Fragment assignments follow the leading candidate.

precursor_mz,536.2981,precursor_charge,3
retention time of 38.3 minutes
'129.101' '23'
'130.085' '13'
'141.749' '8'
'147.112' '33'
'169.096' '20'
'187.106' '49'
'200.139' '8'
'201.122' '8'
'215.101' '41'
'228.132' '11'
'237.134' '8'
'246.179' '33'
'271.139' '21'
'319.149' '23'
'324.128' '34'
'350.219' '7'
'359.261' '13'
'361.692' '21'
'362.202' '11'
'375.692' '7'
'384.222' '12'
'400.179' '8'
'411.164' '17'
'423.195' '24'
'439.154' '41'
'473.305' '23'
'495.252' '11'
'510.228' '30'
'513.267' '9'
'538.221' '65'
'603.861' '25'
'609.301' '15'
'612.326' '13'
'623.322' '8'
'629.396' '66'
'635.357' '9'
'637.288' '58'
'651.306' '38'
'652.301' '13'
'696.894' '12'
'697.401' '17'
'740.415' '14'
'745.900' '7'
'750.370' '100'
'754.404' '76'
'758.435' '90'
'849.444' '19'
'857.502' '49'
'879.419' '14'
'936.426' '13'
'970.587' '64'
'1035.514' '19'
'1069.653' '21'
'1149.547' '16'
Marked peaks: -
First choice: none found

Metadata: Digestion: trypsin. Tandem mass spectra were obtained on Orbitrap Exploris 480 by means of HCD fragmentation.